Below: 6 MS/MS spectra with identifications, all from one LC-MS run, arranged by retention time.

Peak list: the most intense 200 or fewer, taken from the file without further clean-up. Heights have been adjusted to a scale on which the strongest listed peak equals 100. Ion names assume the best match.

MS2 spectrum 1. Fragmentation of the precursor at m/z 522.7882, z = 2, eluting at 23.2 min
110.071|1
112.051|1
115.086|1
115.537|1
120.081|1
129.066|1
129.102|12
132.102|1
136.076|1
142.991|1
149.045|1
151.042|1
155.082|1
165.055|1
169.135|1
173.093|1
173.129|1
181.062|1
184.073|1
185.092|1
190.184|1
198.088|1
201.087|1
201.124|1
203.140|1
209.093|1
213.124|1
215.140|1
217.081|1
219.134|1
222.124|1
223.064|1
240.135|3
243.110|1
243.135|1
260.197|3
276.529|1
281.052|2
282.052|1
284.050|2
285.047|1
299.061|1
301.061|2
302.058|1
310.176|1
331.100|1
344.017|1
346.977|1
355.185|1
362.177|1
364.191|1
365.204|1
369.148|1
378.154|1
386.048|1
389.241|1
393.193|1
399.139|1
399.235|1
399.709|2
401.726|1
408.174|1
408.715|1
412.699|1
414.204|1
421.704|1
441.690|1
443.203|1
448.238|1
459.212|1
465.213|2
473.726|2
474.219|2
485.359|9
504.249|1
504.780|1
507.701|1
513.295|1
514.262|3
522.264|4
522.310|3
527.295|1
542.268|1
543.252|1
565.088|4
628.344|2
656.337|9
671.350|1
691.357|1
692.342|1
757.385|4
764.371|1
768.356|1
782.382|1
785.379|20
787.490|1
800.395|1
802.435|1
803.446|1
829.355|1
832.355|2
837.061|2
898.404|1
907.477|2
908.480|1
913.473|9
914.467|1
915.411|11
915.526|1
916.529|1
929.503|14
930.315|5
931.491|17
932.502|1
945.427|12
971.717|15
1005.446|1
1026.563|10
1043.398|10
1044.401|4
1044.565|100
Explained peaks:
y1 132.102
y2 260.197
y3 389.241
y6 802.435
y6++ 401.726
y7 931.491
b2 243.135
b3 399.235
b4 527.295
b5 656.337
b6 785.379
b6++ 393.193
b7 913.473
b6-NH3 768.356
b7-H2O++ 448.238
a2 215.140
a5 628.344
a6 757.385
precursor 1044.565
int ERQE 543.252
y7 isotope 932.502
Candidate peptides:
- IERQEEKL (prob. 99%)

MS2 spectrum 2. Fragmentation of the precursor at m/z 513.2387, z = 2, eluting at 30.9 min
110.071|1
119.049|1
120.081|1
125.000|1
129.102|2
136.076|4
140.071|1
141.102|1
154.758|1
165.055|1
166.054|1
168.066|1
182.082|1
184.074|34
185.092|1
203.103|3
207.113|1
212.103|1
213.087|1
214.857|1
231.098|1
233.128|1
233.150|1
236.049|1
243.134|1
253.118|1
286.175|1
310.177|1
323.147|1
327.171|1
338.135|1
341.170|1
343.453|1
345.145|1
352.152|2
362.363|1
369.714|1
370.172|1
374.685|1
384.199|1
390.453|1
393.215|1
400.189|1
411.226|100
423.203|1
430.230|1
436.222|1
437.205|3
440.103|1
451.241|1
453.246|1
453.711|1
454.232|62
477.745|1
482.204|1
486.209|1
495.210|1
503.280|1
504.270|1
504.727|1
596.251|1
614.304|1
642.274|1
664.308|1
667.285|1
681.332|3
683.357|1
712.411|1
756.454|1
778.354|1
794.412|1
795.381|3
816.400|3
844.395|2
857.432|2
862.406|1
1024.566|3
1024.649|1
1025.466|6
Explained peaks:
y1 182.082
y2 345.145
y3 482.204
y4 596.251
y5 667.285
y6 795.381
b2 231.098
b4 430.230
b6 681.332
b6++ 341.170
b7 844.395
y6-NH3 778.354
y7-H2O++ 453.711
b2-H2O 213.087
b6-NH3 664.308
a2 203.103
a7 816.400
precursor-NH3++ 504.727
precursor 1025.466
immonium H 110.071
immonium Y 136.076
Candidate peptides:
- TEKANHYY (prob. 90%)

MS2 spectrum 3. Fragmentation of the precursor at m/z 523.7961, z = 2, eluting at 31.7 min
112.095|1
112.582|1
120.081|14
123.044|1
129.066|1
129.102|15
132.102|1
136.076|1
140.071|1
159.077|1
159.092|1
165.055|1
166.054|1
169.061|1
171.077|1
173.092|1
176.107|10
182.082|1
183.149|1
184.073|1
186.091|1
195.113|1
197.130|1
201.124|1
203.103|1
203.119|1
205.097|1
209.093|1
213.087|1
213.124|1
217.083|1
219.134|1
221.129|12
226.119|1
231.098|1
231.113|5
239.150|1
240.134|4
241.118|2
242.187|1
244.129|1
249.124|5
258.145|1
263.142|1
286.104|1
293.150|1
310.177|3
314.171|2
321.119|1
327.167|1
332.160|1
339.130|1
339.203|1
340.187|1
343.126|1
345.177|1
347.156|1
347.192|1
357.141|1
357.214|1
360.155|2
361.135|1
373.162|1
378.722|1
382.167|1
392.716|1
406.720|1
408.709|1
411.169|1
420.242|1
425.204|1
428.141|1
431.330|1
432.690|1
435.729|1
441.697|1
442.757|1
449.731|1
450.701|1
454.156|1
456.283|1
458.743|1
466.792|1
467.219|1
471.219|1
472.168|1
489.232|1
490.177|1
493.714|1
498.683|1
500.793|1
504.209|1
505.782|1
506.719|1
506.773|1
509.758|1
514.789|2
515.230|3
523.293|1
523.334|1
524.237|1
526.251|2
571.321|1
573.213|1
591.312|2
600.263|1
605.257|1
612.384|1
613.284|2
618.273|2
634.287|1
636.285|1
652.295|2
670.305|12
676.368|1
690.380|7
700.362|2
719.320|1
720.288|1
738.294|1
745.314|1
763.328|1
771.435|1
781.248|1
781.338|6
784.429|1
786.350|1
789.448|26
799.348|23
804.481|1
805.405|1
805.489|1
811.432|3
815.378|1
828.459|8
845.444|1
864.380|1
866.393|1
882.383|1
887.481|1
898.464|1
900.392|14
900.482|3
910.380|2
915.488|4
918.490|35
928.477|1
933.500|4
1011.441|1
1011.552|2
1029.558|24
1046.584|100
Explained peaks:
y1 132.102
y2 219.134
y5 591.312
y6 690.380
y7 789.448
y8 918.490
b2 258.145
b3 357.214
b4 456.283
b5 612.384
b7 828.459
b8 915.488
y2-H2O 201.124
y7-H2O 771.435
y8-H2O 900.482
b2-H2O 240.134
b2-NH3 241.118
b3-H2O 339.203
b3-NH3 340.187
b7-NH3 811.432
b8-NH3 898.464
b8-NH3++ 449.731
precursor-H2O++ 514.789
precursor 1046.584
Candidate peptides:
- KEVVRTDSL (prob. 99%)
Apparently also in the isolation window: FTEGSTDKY (2+), giving y1 182.082, b2 249.124, y2 310.177, y3 425.204, y4 526.251, y5 613.284, y6 670.305, b7 738.294, y7 799.348, b8 866.393, y8 900.392

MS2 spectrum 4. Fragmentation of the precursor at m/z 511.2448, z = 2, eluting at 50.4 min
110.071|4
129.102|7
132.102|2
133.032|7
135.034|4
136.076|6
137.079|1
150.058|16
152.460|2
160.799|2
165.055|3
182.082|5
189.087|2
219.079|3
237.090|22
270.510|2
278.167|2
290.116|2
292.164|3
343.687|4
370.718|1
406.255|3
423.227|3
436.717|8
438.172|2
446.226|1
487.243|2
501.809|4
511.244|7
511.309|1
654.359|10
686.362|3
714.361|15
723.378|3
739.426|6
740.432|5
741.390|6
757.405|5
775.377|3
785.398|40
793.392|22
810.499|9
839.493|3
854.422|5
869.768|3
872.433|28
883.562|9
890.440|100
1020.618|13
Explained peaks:
y1 150.058
y2 237.090
y7 793.392
y8 890.440
b6 714.361
b7 785.398
b8 872.433
b8++ 436.717
y2-H2O 219.079
y3-H2O 290.116
y7-H2O 775.377
b8-H2O 854.422
a6 686.362
a7 757.405
precursor++ 511.244
int PSRELA 654.359
Candidate peptides:
- MPSRELASM (prob. 99%)

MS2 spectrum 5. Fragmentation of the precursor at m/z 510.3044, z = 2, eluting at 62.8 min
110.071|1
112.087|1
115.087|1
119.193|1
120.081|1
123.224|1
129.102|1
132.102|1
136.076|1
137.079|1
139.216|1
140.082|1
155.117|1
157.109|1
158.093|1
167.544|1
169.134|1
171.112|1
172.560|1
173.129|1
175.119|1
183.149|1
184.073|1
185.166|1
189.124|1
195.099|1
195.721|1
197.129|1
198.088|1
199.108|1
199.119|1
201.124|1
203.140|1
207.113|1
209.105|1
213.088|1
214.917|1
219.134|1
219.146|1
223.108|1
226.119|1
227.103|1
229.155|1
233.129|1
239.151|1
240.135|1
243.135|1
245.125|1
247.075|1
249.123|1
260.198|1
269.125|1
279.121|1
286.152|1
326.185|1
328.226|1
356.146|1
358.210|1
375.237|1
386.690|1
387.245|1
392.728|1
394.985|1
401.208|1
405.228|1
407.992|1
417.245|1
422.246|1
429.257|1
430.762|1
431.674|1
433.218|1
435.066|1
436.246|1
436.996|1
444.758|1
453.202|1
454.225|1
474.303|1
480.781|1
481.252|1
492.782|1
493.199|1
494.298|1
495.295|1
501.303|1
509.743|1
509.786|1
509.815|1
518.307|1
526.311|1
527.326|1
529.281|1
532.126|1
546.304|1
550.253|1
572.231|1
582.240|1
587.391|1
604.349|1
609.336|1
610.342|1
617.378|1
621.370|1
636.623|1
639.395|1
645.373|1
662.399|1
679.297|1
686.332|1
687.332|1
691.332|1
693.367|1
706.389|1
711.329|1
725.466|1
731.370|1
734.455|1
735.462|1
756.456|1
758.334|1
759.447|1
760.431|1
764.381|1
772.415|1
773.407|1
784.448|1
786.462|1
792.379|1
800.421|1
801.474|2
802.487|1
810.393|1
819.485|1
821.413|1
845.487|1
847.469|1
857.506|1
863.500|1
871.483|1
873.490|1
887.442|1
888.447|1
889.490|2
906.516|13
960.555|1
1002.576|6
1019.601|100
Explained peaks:
y1 132.102
y2 219.134
y3 375.237
y4 474.303
y5 587.391
y6 734.455
y7 863.500
b2 286.152
b3 433.218
b4 546.304
b5 645.373
b6 801.474
b7++ 444.758
y2-H2O 201.124
y3-NH3 358.210
y7-H2O 845.487
b2-NH3 269.125
b4-NH3 529.281
b6-NH3 784.448
b6-NH3++ 392.728
b7-NH3 871.483
b7-NH3++ 436.246
a3 405.228
a4 518.307
a5 617.378
precursor-H2O++ 501.303
precursor 1019.601
immonium R-NH3 112.087
immonium F 120.081
y6 isotope 735.462
Candidate peptides:
- REFLVRSL (prob. 90%)

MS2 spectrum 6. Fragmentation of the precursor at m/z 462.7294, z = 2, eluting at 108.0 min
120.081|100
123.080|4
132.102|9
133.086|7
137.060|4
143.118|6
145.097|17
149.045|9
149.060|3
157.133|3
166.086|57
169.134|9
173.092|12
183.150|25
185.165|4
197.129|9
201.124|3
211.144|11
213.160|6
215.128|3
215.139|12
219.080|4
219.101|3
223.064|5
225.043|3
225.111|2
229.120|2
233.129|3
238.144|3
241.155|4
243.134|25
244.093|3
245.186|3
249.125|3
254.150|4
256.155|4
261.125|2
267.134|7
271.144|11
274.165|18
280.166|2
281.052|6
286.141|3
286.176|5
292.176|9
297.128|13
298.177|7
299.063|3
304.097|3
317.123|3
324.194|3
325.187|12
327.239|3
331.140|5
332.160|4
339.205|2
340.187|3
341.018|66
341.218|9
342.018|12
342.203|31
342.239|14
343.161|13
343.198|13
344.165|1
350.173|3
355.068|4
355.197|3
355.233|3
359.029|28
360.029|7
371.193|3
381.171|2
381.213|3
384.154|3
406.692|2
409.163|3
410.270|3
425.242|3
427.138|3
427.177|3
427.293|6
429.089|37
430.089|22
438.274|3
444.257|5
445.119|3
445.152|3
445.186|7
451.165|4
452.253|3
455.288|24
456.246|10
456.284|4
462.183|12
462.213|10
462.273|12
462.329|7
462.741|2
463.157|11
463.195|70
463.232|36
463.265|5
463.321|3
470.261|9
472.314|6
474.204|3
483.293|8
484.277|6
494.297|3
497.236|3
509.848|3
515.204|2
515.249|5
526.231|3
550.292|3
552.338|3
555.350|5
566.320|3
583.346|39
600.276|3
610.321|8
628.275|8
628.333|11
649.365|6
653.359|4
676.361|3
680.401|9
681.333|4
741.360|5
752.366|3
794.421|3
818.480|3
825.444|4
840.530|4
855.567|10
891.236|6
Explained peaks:
y1 166.086
y2 297.128
y7 752.366
b2 173.092
b3 286.176
b4 343.198
b5 456.284
b7 628.333
y4-H2O 451.165
b4-H2O 325.187
b5-H2O 438.274
b7-H2O 610.321
b8-H2O 741.360
a2 145.097
int IGD 286.141
int GDM 304.097
int IGIG 341.218
int GIGD 343.161
int AIGI 355.233
immonium F 120.081
int GIGD isotope 344.165
Candidate peptides:
- TAIGIGDMF (prob. 99%)

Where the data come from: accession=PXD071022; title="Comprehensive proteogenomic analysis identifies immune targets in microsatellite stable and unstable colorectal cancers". This sample is of Homo sapiens origin. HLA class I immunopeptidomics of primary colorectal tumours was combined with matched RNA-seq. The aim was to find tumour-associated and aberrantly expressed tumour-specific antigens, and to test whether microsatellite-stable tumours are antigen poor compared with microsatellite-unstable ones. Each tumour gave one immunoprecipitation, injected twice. Frozen tumour tissue was homogenised and lysed in CHAPS. MHC I complexes were immunoprecipitated with W6/32, eluted with acid and peptides desalted on C18 stage tips. Runs used a nanoLC Aurora 25 cm C18 column with a 106 min gradient on an Orbitrap Ascend in DDA mode. The sample: material: primary tumor tissue (large intestine); clinical group: colorectal adenocarcinoma; extract: HLA class I peptides (W6/32 immunoprecipitation). Peptides analyzed as is, no protease digest. Note that the instrument was Orbitrap Ascend.